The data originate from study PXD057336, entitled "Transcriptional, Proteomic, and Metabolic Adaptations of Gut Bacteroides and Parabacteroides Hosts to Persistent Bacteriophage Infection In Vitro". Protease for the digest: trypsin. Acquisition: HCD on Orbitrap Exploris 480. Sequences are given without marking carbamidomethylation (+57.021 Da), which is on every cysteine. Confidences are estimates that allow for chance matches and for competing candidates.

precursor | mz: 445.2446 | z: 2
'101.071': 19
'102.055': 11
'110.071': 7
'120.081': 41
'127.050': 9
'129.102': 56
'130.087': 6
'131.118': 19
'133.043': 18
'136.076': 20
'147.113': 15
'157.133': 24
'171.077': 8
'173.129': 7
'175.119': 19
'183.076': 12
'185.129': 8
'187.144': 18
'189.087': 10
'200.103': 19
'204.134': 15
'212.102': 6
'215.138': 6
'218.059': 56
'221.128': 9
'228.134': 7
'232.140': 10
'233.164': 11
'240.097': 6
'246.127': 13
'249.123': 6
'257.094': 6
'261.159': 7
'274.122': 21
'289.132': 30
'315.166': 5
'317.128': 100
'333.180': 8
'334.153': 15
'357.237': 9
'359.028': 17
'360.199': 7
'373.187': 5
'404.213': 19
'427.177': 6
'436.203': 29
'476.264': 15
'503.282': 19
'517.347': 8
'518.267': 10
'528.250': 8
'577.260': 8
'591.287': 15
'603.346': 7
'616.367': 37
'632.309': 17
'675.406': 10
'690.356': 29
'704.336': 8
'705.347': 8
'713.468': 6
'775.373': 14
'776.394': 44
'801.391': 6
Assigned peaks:
m/z 129.102: y1-18
m/z 776.394: y7
m/z 616.367: y6
m/z 274.122: b2
m/z 503.282: y5
m/z 404.213: y4
m/z 133.043: C(cam) immonium
m/z 204.134: y2
m/z 147.113: y1
m/z 246.127: a2
m/z 102.055: E immonium
m/z 333.180: y3
m/z 130.087: y1-17
m/z 315.166: y3-18
Top candidate: ICLVAEGK
Estimated probability: 99%
Lower-ranked matches: none
Bond coverage: 7 of 7
Neutral mass: 888.475 Da
Stretches of unproven order: none